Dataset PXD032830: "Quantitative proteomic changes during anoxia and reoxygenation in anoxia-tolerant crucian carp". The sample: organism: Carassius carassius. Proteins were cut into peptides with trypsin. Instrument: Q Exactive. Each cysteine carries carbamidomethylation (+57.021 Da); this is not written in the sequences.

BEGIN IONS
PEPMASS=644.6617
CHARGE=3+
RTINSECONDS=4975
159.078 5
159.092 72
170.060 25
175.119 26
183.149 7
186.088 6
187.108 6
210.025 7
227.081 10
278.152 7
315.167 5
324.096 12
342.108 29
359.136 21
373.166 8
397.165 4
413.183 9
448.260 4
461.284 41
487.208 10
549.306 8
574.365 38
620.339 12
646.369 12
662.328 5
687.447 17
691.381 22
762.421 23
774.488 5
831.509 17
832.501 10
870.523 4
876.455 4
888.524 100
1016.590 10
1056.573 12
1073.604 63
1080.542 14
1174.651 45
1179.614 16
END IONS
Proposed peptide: WGDVGGWTGQGGSLLGTKR
Certainty: fair
Next best: WGDVGGWTGQGGSILGTKR (speculative)
Neutral mass: 1930.963 Da
Identified fragments (best match):
175.119  y1
461.284  y4
574.365  y5
687.447  y6
774.488  y7
831.509  y8
888.524  y9
1016.590  y10
1073.604  y11
1174.651  y12
359.136  b3
870.523  y9-H2O
1056.573  y11-NH3
159.078  internal-TG
186.088  internal-GQ
315.167  internal-GGSL
159.092  imm. W
Further peaks fit a co-eluting peptide: TKEQASHLGGAVMSGAGNIAAATGLMK [z=4] - y2 278.152, y4 448.260, y5 549.306, y7 691.381, y8 762.421, b11 1080.542, b12 1179.614